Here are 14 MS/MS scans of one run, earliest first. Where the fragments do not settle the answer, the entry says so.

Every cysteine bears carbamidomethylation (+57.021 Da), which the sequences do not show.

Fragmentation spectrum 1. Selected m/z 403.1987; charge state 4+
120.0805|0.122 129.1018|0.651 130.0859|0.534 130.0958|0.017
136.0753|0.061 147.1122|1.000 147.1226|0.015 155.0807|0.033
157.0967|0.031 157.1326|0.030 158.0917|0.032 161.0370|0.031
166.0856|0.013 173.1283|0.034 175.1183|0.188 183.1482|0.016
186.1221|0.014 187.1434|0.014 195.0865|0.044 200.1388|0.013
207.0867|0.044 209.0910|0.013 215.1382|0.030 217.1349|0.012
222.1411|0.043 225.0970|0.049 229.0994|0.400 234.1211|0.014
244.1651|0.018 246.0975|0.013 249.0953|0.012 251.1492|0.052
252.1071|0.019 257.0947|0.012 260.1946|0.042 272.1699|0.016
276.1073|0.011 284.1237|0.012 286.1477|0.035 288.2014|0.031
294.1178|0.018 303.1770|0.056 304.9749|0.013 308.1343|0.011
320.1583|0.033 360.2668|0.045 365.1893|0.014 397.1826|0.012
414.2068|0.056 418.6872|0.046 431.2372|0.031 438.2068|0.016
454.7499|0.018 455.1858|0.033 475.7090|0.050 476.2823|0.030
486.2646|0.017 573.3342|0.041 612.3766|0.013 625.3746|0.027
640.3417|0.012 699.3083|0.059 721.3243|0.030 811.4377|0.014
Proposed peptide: HSTEMLHNLNQQR selected as M+2 - high, 99%
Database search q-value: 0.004 | Species: Mus musculus
Fragment ions:
158.0917 → y1-NH3
175.1183 → y1
207.0867 → b2-H2O
225.0970 → b2
286.1477 → y2-NH3
303.1770 → y2
308.1343 → b3-H2O
414.2068 → y3-NH3
418.6872 → b7++
431.2372 → y3
455.1858 → b4
475.7090 → b8++
699.3083 → b6

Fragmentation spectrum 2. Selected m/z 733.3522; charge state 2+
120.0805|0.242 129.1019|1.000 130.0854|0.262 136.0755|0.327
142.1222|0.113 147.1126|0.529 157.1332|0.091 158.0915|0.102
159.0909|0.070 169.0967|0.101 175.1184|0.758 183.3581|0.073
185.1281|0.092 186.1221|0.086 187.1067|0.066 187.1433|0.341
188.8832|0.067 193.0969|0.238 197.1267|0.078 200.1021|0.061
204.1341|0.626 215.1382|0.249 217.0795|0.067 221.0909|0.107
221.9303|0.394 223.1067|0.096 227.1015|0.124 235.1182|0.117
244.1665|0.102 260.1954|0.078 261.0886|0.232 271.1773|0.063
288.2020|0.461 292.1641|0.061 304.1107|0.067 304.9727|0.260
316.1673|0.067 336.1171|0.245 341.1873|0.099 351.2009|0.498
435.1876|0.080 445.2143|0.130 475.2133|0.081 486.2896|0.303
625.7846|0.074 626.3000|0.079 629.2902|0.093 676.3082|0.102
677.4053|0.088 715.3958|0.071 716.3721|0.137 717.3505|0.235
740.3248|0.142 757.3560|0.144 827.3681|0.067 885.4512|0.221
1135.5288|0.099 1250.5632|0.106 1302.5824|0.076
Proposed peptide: ITDSYKQYDFGK selected as M+1 - high, 99%
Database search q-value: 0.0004 | Species: Mus musculus
Fragment ions:
120.0805 → F immonium
129.1019 → y1-H2O
130.0854 → y1-NH3
136.0755 → Y immonium
147.1126 → y1
186.1221 → y2-H2O
187.1067 → y2-NH3
187.1433 → a2
197.1267 → b2-H2O
204.1341 → y2
215.1382 → b2
304.1107 → internal TDS
351.2009 → y3
625.7846 → y10++
629.2902 → y5
676.3082 → y11++
740.3248 → y6-NH3
1135.5288 → y9
1250.5632 → y10

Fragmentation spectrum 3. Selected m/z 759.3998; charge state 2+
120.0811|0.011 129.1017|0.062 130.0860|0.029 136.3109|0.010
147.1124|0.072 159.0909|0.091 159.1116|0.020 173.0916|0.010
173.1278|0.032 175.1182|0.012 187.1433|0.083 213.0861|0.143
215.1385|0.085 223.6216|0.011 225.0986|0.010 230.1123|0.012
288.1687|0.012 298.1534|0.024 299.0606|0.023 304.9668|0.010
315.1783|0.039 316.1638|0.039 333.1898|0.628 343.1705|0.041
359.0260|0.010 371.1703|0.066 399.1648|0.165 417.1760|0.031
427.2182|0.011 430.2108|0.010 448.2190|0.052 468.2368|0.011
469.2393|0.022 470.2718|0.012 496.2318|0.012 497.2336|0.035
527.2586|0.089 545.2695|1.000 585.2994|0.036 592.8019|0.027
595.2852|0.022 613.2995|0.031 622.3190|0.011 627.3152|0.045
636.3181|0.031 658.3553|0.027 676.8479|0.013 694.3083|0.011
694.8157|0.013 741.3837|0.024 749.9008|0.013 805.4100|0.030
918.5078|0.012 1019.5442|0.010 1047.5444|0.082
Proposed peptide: RADSYVLLEHSVK selected as M+1 - medium, 75% or another sequence or form - very low, 25%
Fragment ions:
129.1017 → y1-H2O
130.0860 → y1-NH3
147.1124 → y1
315.1783 → a3
343.1705 → b3
430.2108 → b4
470.2718 → y4
592.8019 → b10++
627.3152 → b11-H2O++
636.3181 → b11++
676.8479 → b12-H2O++
749.9008 → parent-H2O++
805.4100 → b7
918.5078 → b8
1019.5442 → a9
1047.5444 → b9

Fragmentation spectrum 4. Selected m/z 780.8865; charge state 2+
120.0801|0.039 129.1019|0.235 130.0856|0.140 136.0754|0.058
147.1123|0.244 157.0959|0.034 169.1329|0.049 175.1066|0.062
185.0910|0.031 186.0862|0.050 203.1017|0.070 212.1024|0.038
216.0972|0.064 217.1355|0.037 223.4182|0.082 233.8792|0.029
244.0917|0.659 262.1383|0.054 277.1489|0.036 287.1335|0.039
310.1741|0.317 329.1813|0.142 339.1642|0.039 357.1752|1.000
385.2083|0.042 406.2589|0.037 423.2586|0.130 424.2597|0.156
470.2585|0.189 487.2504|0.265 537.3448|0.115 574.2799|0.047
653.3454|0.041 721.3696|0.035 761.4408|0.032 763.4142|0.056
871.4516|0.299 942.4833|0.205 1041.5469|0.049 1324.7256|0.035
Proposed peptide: TTGQMVAPSLSPNEK selected as M+1 - high, 99%
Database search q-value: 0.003
Fragment ions:
129.1019 → y1-H2O
130.0856 → y1-NH3
147.1123 → y1
175.1066 → a2
185.0910 → b2-H2O
203.1017 → b2
287.1335 → internal TGQ
385.2083 → internal PSLS
487.2504 → y4
574.2799 → y5
871.4516 → y8
942.4833 → y9
1041.5469 → y10

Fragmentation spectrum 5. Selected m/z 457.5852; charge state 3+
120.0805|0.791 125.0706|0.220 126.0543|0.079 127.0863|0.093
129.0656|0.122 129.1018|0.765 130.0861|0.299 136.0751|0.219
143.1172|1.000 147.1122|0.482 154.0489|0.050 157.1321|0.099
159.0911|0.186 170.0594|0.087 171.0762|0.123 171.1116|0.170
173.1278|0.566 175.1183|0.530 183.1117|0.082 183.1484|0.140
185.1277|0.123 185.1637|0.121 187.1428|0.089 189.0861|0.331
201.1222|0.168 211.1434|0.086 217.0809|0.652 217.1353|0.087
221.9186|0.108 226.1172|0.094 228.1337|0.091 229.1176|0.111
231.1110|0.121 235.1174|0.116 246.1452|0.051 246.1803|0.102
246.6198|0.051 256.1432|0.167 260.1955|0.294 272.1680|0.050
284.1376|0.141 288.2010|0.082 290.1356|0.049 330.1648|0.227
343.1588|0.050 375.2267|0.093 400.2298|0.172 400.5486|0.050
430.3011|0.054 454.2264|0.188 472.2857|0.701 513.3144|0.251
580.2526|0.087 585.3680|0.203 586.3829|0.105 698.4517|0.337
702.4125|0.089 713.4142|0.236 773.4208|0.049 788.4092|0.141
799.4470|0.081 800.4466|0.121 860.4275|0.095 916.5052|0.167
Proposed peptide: GIPWKDEAQVVK selected as M+1 - high, 99%
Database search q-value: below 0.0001 | Species: Mus musculus
Fragment ions:
129.1018 → y1-H2O
130.0861 → y1-NH3
143.1172 → a2
147.1122 → y1
159.0911 → W immonium
171.1116 → b2
173.1278 → y3++
246.1803 → y2
400.5486 → y10+++
788.4092 → y7
916.5052 → y8

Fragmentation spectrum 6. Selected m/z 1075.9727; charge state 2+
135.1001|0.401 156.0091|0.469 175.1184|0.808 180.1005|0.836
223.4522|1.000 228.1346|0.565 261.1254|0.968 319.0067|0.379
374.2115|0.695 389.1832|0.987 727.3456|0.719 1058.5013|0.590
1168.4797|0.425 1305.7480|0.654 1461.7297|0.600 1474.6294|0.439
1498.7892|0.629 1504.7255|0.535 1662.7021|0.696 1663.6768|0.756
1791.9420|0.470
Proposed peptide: IM[+15.9949]QVN[+0.9840]GWDMTMVTHDQAR selected as M+1 - medium, 70% or another sequence or form - very low, 30%
Fragment ions:
175.1184 → y1
228.1346 → internal QV
261.1254 → b2
374.2115 → y3
389.1832 → b3
727.3456 → y6
1058.5013 → y9
1662.7021 → y14

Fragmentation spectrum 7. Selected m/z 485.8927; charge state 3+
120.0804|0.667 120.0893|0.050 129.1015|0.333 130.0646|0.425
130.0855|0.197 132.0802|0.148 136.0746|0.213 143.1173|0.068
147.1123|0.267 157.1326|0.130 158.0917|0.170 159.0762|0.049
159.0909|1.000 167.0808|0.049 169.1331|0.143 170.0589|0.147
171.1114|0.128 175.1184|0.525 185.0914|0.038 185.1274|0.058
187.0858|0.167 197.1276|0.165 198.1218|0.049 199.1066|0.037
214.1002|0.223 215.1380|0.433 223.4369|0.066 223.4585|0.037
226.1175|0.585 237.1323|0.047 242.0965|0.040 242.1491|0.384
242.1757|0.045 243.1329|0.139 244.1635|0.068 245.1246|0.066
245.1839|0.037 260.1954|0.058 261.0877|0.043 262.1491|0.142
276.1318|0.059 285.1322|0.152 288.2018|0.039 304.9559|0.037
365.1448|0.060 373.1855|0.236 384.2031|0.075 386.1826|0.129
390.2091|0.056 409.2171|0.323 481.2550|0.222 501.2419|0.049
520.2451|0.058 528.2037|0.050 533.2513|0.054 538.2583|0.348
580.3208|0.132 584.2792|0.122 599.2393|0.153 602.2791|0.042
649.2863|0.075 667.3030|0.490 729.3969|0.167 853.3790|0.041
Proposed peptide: PQFQTWEEFSR selected as M+1 - high, 99%
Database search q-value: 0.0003 | Species: Mus musculus
Fragment ions:
120.0804 → F immonium
158.0917 → y1-NH3
159.0909 → W immonium
175.1184 → y1
198.1218 → a2
226.1175 → b2
245.1246 → y2-NH3
262.1491 → y2
276.1318 → internal QF
373.1855 → b3
409.2171 → y3
501.2419 → b4
520.2451 → y4-H2O
538.2583 → y4
584.2792 → b5-H2O
649.2863 → y5-H2O
667.3030 → y5
853.3790 → y6

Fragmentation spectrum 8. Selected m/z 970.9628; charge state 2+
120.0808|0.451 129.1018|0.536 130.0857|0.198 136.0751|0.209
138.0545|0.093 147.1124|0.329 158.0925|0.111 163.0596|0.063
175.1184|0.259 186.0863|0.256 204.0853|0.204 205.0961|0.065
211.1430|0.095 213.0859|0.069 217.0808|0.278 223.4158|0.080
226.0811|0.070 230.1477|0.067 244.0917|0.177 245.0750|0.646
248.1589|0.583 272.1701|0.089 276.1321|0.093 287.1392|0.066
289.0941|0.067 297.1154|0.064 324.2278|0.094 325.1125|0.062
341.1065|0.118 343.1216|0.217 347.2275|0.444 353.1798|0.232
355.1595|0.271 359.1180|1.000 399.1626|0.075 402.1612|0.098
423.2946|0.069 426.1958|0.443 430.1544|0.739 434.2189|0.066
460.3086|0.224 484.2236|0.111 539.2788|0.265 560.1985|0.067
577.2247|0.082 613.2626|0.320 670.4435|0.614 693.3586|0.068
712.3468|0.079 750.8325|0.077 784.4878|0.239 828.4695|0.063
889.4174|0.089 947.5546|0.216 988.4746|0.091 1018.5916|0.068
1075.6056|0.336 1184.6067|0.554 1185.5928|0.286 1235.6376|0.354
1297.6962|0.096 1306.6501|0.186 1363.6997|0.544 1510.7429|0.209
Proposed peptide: DENAFGACGAYNPLLVTK selected as M+1 - high, 99%
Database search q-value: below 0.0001 | Species: Mus musculus
Fragment ions:
120.0808 → F immonium
129.1018 → y1-H2O
130.0857 → y1-NH3
136.0751 → Y immonium
147.1124 → y1
158.0925 → internal NA-CO
186.0863 → internal NA
205.0961 → internal FG
211.1430 → internal PL
217.0808 → a2
226.0811 → internal EN-H2O
230.1477 → y2-H2O
244.0917 → internal EN
245.0750 → b2
248.1589 → y2
276.1321 → internal AFG
289.0941 → internal GAC
324.2278 → internal PLL
341.1065 → b3-H2O
347.2275 → y3
359.1180 → b3
402.1612 → a4
423.2946 → internal PLLV
430.1544 → b4
460.3086 → y4
560.1985 → b5-NH3
577.2247 → b5
670.4435 → y6
784.4878 → y7
947.5546 → y8
1018.5916 → y9
1075.6056 → y10
1235.6376 → y11
1363.6997 → y13
1510.7429 → y14

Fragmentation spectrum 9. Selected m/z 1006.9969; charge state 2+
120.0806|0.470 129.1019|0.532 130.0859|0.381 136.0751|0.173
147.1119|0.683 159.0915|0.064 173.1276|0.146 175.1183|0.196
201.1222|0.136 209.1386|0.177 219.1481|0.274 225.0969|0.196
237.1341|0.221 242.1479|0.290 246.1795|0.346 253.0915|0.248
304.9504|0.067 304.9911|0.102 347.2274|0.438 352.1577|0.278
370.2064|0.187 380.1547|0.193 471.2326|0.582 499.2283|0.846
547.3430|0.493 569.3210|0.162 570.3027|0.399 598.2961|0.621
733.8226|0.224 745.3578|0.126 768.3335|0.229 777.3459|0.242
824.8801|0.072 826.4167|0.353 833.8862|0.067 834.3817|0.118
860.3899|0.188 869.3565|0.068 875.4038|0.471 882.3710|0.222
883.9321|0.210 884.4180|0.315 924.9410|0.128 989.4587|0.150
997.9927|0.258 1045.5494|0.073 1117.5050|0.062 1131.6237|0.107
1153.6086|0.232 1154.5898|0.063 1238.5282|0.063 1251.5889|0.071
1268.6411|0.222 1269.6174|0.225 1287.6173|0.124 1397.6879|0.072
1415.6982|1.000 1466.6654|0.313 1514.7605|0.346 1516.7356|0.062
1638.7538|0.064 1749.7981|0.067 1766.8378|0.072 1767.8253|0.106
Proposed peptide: FVDHVFDEQVIDSLTVK plus a sodium ion in place of a proton (+21.982 Da), site not determined - fairly high, 90%
Species: Mus musculus
Fragment ions:
120.0806 → F immonium
129.1019 → y1-H2O
130.0859 → y1-NH3
147.1119 → y1
173.1276 → internal SL-CO
201.1222 → internal SL
209.1386 → internal HV-CO
219.1481 → a2
225.0969 → internal DH-CO
237.1341 → internal HV
246.1795 → y2
253.0915 → internal DH
347.2274 → y3
352.1577 → internal VDH
471.2326 → a4
499.2283 → b4
547.3430 → y5
570.3027 → a5
598.2961 → b5
733.8226 → b12++
745.3578 → b6
768.3335 → b13-H2O++
777.3459 → b13++
824.8801 → b14-H2O++
826.4167 → y14++
833.8862 → b14++
834.3817 → b14++ M+1
860.3899 → b7
875.4038 → b15-H2O++
883.9321 → y15++
884.4180 → b15++
924.9410 → b16-H2O++
997.9927 → parent-H2O++
1117.5050 → b9
1153.6086 → y10
1251.5889 → y11-NH3
1268.6411 → y11
1397.6879 → y12-H2O
1415.6982 → y12
1466.6654 → b12
1514.7605 → y13
1749.7981 → b15-H2O
1766.8378 → y15
1767.8253 → b15

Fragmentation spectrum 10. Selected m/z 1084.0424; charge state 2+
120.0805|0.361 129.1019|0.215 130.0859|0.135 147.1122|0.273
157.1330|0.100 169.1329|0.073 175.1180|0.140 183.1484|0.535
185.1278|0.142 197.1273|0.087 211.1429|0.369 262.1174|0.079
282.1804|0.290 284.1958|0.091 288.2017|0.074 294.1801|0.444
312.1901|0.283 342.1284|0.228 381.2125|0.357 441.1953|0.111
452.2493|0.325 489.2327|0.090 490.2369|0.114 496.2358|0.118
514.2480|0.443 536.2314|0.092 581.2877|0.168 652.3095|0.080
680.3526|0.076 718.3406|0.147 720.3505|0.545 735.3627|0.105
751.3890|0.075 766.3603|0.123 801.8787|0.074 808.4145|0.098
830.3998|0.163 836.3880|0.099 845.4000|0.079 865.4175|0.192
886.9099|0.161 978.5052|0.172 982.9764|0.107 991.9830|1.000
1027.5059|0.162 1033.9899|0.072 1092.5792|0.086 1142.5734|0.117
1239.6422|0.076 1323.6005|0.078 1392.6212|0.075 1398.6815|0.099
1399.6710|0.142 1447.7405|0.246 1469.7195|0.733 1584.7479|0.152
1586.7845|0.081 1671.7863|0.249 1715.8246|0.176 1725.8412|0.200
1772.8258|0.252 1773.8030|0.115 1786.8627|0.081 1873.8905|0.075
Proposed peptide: LAPITSDPTEAAAVGAVEASFK with a sodium ion in place of a proton (+21.982 Da) (unlocalised) - fairly high, 90%
Species: Mus musculus
Fragment ions:
120.0805 → F immonium
129.1019 → y1-H2O
130.0859 → y1-NH3
147.1122 → y1
157.1330 → a2
183.1484 → internal PI-CO
185.1278 → b2
211.1429 → internal PI
282.1804 → b3
294.1801 → y2
312.1901 → internal PIT
381.2125 → y3
452.2493 → y4
514.2480 → internal PITSD
581.2877 → y5
680.3526 → y6
735.3627 → y15++
751.3890 → y7
808.4145 → y8
836.3880 → y17++
886.9099 → y18++
982.9764 → y20-H2O++
991.9830 → y20++
1027.5059 → y21++
1398.6815 → b15-H2O
1469.7195 → y15
1584.7479 → y16
1586.7845 → b17
1671.7863 → y17
1715.8246 → b18
1772.8258 → y18
1786.8627 → b19
1873.8905 → b20

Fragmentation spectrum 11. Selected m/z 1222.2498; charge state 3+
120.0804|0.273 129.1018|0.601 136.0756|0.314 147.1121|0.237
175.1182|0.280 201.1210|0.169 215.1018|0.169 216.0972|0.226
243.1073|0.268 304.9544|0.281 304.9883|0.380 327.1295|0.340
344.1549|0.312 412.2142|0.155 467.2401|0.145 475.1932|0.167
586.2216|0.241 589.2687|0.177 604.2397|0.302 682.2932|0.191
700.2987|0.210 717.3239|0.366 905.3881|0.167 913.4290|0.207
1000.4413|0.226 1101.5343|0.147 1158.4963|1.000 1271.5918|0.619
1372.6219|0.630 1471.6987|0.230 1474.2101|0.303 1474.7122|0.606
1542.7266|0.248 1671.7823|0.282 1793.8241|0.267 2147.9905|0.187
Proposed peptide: EMTNQLPAVTSGSTVTFDIEAVTLGTSNSHEGGNAK selected as M+1 - fairly high, 90%
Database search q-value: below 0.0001 | Species: Mus musculus
Fragment ions:
120.0804 → F immonium
129.1018 → y1-H2O
147.1121 → y1
201.1210 → y2-NH3
216.0972 → internal TN
243.1073 → internal NQ
344.1549 → internal TNQ
475.1932 → internal MTNQ
586.2216 → b5-H2O
604.2397 → b5
700.2987 → b6-NH3
717.3239 → b6
913.4290 → y9
1000.4413 → y10
1101.5343 → y33+++
1158.4963 → y12
1271.5918 → y13
1372.6219 → y14
1471.6987 → y15
1474.2101 → y30++
1474.7122 → y30++ M+1
1542.7266 → y16
1671.7823 → y17
2147.9905 → y21

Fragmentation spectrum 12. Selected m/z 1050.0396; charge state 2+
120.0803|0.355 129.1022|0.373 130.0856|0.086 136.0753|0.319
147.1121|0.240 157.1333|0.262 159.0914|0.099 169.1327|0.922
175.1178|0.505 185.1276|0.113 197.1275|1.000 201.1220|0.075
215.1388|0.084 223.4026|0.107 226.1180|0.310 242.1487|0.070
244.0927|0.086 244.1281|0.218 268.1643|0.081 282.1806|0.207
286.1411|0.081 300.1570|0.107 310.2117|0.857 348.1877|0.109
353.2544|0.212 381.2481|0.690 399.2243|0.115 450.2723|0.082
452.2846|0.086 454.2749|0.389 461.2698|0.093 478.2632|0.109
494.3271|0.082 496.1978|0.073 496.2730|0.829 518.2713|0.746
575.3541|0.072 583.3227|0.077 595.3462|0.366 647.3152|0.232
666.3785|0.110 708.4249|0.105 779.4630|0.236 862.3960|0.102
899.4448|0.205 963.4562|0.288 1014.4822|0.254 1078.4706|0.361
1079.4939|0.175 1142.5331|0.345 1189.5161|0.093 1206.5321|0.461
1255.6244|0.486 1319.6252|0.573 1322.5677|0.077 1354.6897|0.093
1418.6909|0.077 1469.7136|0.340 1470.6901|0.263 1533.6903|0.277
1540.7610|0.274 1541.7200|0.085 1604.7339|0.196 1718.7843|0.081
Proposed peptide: AIPVLADVLQDTSQEPM[+15.9949]VR selected as M+1 - fairly high, 95%
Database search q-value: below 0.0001 | Species: Mus musculus
Fragment ions:
157.1333 → a2
175.1178 → y1
185.1276 → b2
282.1806 → b3
310.2117 → internal IPV
353.2544 → a4
381.2481 → b4
399.2243 → internal VLAD
454.2749 → y4-CH4SO
494.3271 → b5
496.2730 → internal PVLAD
518.2713 → y4
595.3462 → internal PVLADV
647.3152 → y5
779.4630 → b8
862.3960 → y7
963.4562 → y8
1014.4822 → y9-CH4SO
1078.4706 → y9
1142.5331 → y10-CH4SO
1189.5161 → y10-NH3
1206.5321 → y10
1255.6244 → y11-CH4SO
1319.6252 → y11
1354.6897 → y12-CH4SO
1418.6909 → y12
1469.7136 → y13-CH4SO
1540.7610 → y14-CH4SO
1604.7339 → y14

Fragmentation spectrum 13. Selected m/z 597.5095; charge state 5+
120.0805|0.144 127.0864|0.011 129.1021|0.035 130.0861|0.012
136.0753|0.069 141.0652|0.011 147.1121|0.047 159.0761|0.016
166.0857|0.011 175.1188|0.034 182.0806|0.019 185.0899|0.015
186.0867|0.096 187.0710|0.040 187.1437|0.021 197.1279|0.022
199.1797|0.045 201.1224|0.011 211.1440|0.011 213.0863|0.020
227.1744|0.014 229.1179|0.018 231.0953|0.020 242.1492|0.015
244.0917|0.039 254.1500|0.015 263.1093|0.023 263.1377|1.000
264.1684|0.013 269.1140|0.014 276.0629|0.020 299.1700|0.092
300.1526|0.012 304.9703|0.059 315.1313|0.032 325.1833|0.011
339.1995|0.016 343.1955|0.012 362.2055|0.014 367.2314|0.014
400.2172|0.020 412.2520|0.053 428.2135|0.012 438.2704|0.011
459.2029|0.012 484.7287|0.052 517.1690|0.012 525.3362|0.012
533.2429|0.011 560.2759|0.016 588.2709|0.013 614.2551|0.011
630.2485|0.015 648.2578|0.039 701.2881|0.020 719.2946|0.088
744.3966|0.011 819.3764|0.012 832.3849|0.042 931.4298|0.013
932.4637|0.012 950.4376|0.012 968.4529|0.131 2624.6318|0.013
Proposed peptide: ANILITELFDTELIGEGALPSYEHAHK selected as M+2 - low, 60% or another sequence or form - low, 40%
Fragment ions:
120.0805 → F immonium
129.1021 → y1-H2O
130.0861 → y1-NH3
136.0753 → Y immonium
147.1121 → y1
186.0867 → b2
242.1492 → internal GAL
244.0917 → internal GEG
299.1700 → b3
300.1526 → internal IGE
339.1995 → internal GALP
412.2520 → b4
459.2029 → internal DTEL
484.7287 → y8++
525.3362 → b5
614.2551 → internal PSYEH
950.4376 → y8-H2O
968.4529 → y8

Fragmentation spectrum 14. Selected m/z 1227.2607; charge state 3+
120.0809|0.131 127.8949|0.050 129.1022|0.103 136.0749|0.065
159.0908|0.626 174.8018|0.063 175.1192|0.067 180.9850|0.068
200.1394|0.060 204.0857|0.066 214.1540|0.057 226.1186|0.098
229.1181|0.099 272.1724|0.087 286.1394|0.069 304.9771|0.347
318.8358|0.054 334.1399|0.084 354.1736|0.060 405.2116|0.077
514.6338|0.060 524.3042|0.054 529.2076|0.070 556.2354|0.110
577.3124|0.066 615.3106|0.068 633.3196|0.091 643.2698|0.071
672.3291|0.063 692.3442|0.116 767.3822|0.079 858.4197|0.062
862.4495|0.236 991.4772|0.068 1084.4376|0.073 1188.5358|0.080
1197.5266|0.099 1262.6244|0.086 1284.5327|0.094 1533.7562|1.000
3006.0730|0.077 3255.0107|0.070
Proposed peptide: VEGFLSPQQSDPDAM[+15.9949]NLWIPSSSLAEGIDLETSK selected as M+2 - medium, 80% or VEGFLSPQQSDPDAM[+15.9949]N[+0.9840]LWIPSSSLAEGIDLETSK selected as M+1 - very low, 5% or another sequence or form - very low, 15%
The 1 Da shift has two readings: isotope or deamidation.
Species: Mus musculus
Fragment ions (best match):
120.0809 → F immonium
129.1022 → y1-H2O
159.0908 → W immonium
226.1186 → internal PQ
229.1181 → b2
286.1394 → b3
334.1399 → internal EGF
354.1736 → internal PQQ
405.2116 → internal GFLS
556.2354 → internal PQQSD
577.3124 → y5
615.3106 → b6-H2O
633.3196 → b6
692.3442 → y6
767.3822 → y15++
858.4197 → b8
862.4495 → y8
991.4772 → y9
1188.5358 → b11
1262.6244 → y12
1533.7562 → y15

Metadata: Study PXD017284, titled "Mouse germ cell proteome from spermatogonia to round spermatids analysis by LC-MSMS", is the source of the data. Sample organism: Mus musculus. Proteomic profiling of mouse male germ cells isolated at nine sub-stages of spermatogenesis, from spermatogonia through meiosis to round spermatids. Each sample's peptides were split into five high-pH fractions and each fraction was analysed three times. Sample conditions: material: male germ cells; fraction: fraction 2. Proteolytic enzyme: trypsin. Instrument: Q Exactive HF (fragmentation by HCD).